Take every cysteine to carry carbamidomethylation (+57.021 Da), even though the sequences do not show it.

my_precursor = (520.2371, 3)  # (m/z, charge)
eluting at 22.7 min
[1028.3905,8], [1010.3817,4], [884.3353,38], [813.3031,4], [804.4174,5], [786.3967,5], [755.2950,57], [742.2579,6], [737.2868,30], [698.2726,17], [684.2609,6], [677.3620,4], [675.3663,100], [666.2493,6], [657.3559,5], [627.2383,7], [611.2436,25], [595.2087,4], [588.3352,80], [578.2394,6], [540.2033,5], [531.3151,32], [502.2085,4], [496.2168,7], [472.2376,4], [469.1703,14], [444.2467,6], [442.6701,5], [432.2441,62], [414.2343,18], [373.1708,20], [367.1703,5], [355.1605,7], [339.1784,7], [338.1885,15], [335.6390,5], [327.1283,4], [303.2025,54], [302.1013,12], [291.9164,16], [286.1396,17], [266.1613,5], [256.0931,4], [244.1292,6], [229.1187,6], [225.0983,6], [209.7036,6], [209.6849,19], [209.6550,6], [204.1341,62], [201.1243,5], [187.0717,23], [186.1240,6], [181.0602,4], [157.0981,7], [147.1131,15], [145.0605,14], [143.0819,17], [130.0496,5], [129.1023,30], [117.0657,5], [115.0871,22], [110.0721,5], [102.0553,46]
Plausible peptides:
- AASHEDSGESGVEVGK (99%)
Modified residues: none
Elemental formula: C62H99N19O28
Precursor error: -0.8 ppm
Explained intensity: 86%
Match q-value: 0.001
Precursor neutral mass: 1557.689 Da
Cleavage: one end was not made by the enzyme
Labelled peaks: 147.11 [y1], 204.13 [y2], 303.20 [y3], 432.24 [y4], 531.32 [y5], 266.16 [y5^2+], 588.34 [y6], 675.37 [y7], 338.19 [y7^2+], 804.42 [y8], 143.08 [b2], 367.17 [b4], 496.22 [b5], 611.24 [b6], 698.27 [b7], 755.30 [b8], 884.34 [b9], 442.67 [b9^2+], 1028.39 [b11], 129.10 [y1-H2O], 186.12 [y2-H2O], 414.23 [y4-H2O], 657.36 [y7-H2O], 786.40 [y8-H2O], 737.29 [b8-H2O], 1010.38 [b11-H2O], 115.09 [a2], 339.18 [a4], 117.07 [internal SG-CO], 145.06 [internal SG], 157.10 [internal GV], 187.07 [internal GE], 201.12 [internal VE-CO], 225.10 [internal SH], 229.12 [internal VE], 244.13 [internal SGV], 286.14 [internal GVE], 373.17 [internal ESGV], 469.17 [internal SHED], 102.06 [imm E], 110.07 [imm H]

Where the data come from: organism=Arabidopsis thaliana. Cleavage enzyme: trypsin. Peptides were fragmented with HCD and the spectra were recorded on Q Exactive HF.